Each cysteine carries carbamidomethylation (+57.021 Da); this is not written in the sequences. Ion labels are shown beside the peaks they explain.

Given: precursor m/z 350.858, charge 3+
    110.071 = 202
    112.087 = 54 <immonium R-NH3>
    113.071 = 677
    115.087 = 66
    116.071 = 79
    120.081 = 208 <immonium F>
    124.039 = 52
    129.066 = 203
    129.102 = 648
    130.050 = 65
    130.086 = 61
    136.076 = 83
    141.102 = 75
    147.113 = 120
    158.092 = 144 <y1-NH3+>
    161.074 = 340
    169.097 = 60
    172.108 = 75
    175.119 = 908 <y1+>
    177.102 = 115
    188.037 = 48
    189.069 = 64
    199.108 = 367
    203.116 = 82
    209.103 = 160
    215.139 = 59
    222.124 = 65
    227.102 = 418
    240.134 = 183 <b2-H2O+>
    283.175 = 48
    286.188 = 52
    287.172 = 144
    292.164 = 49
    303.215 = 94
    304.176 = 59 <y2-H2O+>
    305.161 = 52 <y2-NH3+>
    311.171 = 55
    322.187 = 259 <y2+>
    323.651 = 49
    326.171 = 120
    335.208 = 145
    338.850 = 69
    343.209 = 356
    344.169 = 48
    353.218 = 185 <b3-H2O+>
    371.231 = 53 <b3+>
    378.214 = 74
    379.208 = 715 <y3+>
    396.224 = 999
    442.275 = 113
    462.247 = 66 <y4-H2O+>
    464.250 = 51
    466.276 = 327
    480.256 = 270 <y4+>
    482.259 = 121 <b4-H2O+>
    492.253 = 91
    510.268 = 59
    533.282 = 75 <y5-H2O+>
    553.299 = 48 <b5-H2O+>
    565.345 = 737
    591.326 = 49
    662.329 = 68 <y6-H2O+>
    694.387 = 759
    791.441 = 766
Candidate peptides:
  EKLEATGFR | 99%
Intensity explained: 27%
Cleavages seen: 5 of 8
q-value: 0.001
From protein: Dihydrofolate synthase/folylpolyglutamate synthase (folC, Q1LKI6)
Residues: 377-385
Protein's organism: Cupriavidus metallidurans

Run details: The sample was sourced from Cupriavidus metallidurans CH34. Experimental condition: medium: Tris-buffered mineral salt medium with sodium gluconate. The enzyme used for digestion was trypsin. The instrument in this experiment was Orbitrap Exploris 480; ions were fragmented by HCD.